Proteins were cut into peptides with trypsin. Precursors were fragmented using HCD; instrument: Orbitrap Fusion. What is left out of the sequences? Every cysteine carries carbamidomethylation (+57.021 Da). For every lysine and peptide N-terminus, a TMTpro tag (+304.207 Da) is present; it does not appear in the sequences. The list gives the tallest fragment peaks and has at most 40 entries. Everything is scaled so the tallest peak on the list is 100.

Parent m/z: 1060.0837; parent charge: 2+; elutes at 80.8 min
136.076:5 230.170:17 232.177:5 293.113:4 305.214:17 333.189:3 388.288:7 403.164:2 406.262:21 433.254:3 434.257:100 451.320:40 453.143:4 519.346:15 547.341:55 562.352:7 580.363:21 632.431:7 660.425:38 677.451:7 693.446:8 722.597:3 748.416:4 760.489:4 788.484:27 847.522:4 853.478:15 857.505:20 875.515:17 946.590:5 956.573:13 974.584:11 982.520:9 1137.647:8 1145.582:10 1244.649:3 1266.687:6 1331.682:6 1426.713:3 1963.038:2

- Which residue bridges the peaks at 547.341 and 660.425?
  Subtraction gives 113.084, which matches the residue mass of leucine or isoleucine (L/I) (113.084).

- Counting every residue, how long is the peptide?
  Its length is 12 residues.

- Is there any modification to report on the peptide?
  No, nothing to report.

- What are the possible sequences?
  1) EILQSVYECIEK (prob. 0.99)

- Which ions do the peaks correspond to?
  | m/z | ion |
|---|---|
| 451.320 | y1 |
| 580.363 | y2 |
| 693.446 | y3 |
| 853.478 | y4 |
| 982.520 | y5 |
| 1145.582 | y6 |
| 1244.649 | y7 |
| 1331.682 | y8 |
| 434.257 | b1 |
| 547.341 | b2 |
| 660.425 | b3 |
| 788.484 | b4 |
| 875.515 | b5 |
| 974.584 | b6 |
| 1137.647 | b7 |
| 1266.687 | b8 |
| 1426.713 | b9 |
| 562.352 | y2-H2O |
| 857.505 | b5-H2O |
| 956.573 | b6-H2O |
| 406.262 | a1 |
| 519.346 | a2 |
| 632.431 | a3 |
| 760.489 | a4 |
| 847.522 | a5 |
| 946.590 | a6 |
| 293.113 | internal-YE |
| 403.164 | internal-ECI |
| 453.143 | internal-YEC |
| 136.076 | imm(Y) |
| 305.214 | cleaved tag |

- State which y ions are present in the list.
  y1, y2, y3, y4, y5, y6, y7 and y8.

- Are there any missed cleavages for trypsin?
  None.

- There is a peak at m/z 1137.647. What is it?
  The identity of the m/z 1137.647 peak is b7: the first 7 residues (EILQSVY), charge 1+.

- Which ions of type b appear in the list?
  b1, b2, b3, b4, b5, b6, b7, b8 and b9.